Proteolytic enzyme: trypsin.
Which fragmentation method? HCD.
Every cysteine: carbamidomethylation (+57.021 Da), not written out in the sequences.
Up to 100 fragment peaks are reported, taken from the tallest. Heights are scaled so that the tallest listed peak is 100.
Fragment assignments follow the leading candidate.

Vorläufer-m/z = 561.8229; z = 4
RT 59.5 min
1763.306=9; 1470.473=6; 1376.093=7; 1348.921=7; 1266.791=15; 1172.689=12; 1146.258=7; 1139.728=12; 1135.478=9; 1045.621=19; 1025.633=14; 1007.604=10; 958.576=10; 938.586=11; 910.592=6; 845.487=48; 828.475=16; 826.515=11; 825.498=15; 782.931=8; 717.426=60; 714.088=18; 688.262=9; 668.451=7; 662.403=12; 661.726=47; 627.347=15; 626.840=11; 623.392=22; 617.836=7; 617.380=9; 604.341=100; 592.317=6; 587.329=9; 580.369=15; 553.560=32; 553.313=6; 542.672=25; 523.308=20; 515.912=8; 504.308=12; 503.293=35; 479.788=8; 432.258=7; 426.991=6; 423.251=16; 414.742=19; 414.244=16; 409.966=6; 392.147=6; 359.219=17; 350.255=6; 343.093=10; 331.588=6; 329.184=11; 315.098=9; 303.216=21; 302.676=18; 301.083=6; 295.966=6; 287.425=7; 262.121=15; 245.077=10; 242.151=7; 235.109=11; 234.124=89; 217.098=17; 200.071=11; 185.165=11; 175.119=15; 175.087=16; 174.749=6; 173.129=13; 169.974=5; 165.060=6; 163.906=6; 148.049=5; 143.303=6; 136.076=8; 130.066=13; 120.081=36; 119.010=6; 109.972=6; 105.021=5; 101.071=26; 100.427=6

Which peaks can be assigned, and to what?
175.119 -> y1 +R, 303.216 -> y2 +K, 432.258 -> y3 +E, 503.293 -> y4 +A, 604.341 -> y5 +T, 302.676 -> y5^2, 717.426 -> y6 +L, 359.219 -> y6^2, 845.487 -> y7 +Q, 423.251 -> y7^2, 958.576 -> y8 +L, 479.788 -> y8^2, 1045.621 -> y9 +S, 523.308 -> y9^2, 542.672 -> y14^3, 580.369 -> y15^3 +I, 623.392 -> y16^3 +E, 661.726 -> y17^3 +D, 262.121 -> b2 +NF, 414.244 -> y3-H2O, 234.124 -> a2, 242.151 -> internal LQ, 245.077 -> internal DE, 329.184 -> internal SLQ, 392.147 -> internal FDE, 101.071 -> Imm-Q, 120.081 -> Imm-F

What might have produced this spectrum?
NFDEILRVVISLQLTAEKR
Assignment confidence: confident

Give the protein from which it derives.
Peroxiredoxin-6 (PRDX6, P30041), residues 156 to 174.

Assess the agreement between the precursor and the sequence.
That is an error of -0.6 ppm, since the calculated m/z is 561.8232.

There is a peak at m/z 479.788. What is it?
m/z 479.788: y8^2, the last 8 residues (LQLTAEKR), charge 2+.

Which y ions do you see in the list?
y1, y2, y3, y4, y5, y6, y7, y8, y9, y14, y15, y16 and y17.